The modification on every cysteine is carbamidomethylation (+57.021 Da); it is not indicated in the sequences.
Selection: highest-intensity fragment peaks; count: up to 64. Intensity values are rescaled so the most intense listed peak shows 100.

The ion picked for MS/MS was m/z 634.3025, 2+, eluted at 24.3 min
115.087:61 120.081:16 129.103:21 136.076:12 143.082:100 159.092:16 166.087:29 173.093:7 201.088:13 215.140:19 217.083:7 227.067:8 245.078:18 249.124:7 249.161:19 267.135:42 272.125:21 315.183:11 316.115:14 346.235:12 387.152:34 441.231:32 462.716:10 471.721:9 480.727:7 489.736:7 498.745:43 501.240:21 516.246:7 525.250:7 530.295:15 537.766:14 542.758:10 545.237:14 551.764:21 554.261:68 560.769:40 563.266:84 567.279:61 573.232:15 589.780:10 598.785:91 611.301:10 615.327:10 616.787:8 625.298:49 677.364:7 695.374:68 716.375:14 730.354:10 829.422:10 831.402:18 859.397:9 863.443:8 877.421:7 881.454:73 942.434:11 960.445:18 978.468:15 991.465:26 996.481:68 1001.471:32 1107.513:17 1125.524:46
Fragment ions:
166.09  y1
267.14  y2
567.28  y5
695.37  y6
881.45  y7
441.23  y7²⁺
996.48  y8
498.75  y8²⁺
1125.52  y9
563.27  y9²⁺
598.79  y10²⁺
143.08  b2
272.13  b3
387.15  b4
573.23  b5
829.42  b7
1001.47  b9
501.24  b9²⁺
551.76  b10²⁺
249.12  y2-H2O
677.36  y6-H2O
863.44  y7-H2O
978.47  y8-H2O
489.74  y8-H2O²⁺
1107.51  y9-H2O
554.26  y9-H2O²⁺
589.78  y10-H2O²⁺
542.76  b10-H2O²⁺
115.09  a2
545.24  a5
625.30  p-H2O²⁺
173.09  internal AE-CO
201.09  internal AE
217.08  internal DT
227.07  internal ED-H2O
245.08  internal ED
315.18  internal WK
316.12  internal AED
120.08  imm F
159.09  imm W
Putative IDs: {"AAEDWKKGDTF": 0.99}
PTMs: none
Elemental formula: C57H82N14O19
Monoisotopic mass: 1266.5881 Da
Error: +1.9 ppm
Bonds covered: 9 of 10
Organism: Homo sapiens
Order not shown by the fragments: G8-D9

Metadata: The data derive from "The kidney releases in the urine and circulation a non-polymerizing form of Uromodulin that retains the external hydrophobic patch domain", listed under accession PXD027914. Sample from Homo sapiens. Sample details: method: Orbitrap Fusion Lumos, chymotrypsin digest, EThcD. Proteins were cut into peptides with chymotrypsin. Fragmentation = HCD.